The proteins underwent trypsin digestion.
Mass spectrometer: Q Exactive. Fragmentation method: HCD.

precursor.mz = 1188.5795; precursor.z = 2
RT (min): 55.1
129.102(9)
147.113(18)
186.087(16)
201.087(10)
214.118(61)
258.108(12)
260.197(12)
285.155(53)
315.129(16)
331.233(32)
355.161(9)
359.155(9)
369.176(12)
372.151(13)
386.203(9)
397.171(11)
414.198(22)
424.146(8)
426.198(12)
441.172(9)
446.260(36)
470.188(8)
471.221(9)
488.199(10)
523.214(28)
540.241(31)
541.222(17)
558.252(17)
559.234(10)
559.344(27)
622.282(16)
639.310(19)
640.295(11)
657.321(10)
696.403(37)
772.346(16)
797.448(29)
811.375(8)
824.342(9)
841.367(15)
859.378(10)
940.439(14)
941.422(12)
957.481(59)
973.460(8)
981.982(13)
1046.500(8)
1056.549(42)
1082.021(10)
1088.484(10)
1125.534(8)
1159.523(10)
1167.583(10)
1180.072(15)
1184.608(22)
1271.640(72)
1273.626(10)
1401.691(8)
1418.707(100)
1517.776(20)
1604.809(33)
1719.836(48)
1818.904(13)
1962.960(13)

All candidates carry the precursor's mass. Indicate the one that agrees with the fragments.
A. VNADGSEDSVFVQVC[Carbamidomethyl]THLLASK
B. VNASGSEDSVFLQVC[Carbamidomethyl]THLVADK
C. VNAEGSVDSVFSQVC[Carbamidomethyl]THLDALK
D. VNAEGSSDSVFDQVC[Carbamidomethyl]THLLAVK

C, namely VNAEGSVDSVFSQVC[Carbamidomethyl]THLDALK. Matched b and y ions per candidate: 5 for A, 5 for B, 28 for C and 11 for D.

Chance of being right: 99%
Peak labels: 129.10 -> y1-H2O+, 147.11 -> y1+, 186.09 -> internal-NA, 201.09 -> internal-AE, 214.12 -> b2+, 258.11 -> internal-AEG, 260.20 -> y2+, 285.16 -> b3+, 315.13 -> internal-NAE, 331.23 -> y3+, 359.16 -> internal-GSVD, 372.15 -> internal-NAEG, 386.20 -> a4+, 397.17 -> b4-NH3+, 414.20 -> b4+, 446.26 -> y4+, 471.22 -> b5+, 540.24 -> b6-H2O+, 541.22 -> b6-NH3+, 558.25 -> b6+, 559.34 -> y5+, 639.31 -> b7-H2O+, 640.30 -> b7-NH3+, 657.32 -> b7+, 696.40 -> y6+, 772.35 -> b8+, 797.45 -> y7+, 841.37 -> b9-H2O+, 859.38 -> b9+, 940.44 -> b10-H2O+, 941.42 -> b10-NH3+, 957.48 -> y8+, 973.46 -> y18-NH3++, 981.98 -> y18++, 1046.50 -> y19++, 1056.55 -> y9+, 1082.02 -> y20++, 1088.48 -> b11-NH3+, 1167.58 -> y10-NH3+, 1180.07 -> precursor-NH3++, 1184.61 -> y10+, 1271.64 -> y11+, 1418.71 -> y12+, 1517.78 -> y13+, 1604.81 -> y14+, 1719.84 -> y15+, 1818.90 -> y16+, 1962.96 -> y18+